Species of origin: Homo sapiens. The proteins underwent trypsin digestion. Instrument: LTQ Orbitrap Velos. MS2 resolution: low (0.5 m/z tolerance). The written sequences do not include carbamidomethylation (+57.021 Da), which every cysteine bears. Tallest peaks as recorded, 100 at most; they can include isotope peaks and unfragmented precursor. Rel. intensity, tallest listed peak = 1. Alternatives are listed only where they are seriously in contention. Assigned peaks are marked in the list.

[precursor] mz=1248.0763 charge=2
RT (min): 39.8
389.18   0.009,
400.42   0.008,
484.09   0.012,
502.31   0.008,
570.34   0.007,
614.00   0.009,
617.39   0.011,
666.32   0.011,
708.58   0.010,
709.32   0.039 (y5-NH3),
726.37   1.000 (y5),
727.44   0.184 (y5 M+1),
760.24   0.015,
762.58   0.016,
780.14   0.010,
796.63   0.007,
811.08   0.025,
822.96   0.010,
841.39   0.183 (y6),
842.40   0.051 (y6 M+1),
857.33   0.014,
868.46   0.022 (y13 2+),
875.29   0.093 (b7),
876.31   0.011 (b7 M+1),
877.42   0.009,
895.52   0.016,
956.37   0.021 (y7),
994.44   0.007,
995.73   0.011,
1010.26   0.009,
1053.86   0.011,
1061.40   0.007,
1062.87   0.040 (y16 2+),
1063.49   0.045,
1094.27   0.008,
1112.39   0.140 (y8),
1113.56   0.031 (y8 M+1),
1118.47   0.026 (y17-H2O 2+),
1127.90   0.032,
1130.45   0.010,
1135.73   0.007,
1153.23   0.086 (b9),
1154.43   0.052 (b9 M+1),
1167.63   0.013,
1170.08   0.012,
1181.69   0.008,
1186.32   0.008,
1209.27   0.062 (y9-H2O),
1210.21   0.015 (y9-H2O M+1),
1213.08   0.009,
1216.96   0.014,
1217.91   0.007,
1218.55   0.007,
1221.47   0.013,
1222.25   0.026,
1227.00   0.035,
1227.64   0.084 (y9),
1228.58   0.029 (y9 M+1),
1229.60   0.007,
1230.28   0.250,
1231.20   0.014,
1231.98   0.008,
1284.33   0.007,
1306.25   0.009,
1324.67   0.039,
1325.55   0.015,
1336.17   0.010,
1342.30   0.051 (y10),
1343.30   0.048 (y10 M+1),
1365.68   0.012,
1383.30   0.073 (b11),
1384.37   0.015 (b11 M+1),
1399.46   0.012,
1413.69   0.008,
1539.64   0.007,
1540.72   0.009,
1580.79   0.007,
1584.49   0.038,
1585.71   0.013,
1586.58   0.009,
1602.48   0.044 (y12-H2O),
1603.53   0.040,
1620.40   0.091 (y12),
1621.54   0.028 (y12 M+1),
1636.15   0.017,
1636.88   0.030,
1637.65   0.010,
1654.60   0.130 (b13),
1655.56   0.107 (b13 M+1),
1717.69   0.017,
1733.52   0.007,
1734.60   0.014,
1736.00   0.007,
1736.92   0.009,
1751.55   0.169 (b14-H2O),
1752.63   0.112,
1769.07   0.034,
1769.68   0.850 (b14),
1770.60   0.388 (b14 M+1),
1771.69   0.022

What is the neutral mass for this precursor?
Result 2494.138 Da; calc: (m/z − 1.00728) × 2.

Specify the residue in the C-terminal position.
The residue is arginine (R).

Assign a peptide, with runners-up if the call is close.
LKEFLEDYDDDRDDPKYYR
Estimated confidence: secure, 99%